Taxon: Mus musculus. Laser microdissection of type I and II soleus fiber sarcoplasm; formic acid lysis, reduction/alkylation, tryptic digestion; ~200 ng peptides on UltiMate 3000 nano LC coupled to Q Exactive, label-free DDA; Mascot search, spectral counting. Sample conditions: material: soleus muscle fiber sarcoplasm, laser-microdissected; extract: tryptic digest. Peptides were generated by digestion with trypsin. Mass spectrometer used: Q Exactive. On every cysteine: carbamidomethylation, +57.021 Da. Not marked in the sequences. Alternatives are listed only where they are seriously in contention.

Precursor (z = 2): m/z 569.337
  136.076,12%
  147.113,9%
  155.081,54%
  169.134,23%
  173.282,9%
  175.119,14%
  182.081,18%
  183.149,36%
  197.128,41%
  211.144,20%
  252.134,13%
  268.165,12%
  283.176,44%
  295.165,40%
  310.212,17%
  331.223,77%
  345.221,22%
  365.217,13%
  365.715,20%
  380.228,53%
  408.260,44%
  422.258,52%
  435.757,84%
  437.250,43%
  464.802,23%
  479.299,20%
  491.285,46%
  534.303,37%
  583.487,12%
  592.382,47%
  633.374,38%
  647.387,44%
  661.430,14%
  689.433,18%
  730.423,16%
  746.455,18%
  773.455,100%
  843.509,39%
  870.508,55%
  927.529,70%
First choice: IPGPPGKPVIY (near certain)
Elemental formula: C56H88N12O13
Calculated mass: 1136.6594 Da
Explained intensity: 73%
From protein: Titin (Ttn, A2ASS6)
Observed mass: 1136.659 Da
Termini: one end was not made by the enzyme
Residues the ladder does not order: I1-P2, P5-K7, P8-V9
Labelled peaks:
182.081: y(1)
295.165: y(2)
491.285: y(4)
773.455: y(7)
870.508: y(8)
435.757: y(8)(2+)
927.529: y(9)
211.144: b(2)
268.165: b(3)
365.217: b(4)
647.387: b(7)
843.509: b(9)
422.258: b(9)(2+)
183.149: a(2)
155.081: int(PG)
169.134: int(PV-CO)
197.128: int(PV)
252.134: int(PGP)
283.176: int(PGK)
310.212: int(PVI)
380.228: int(PPGK)
479.299: int(PGKPV)
534.303: int(PGPPGK)
592.382: int(PGKPVI)
136.076: imm(Y)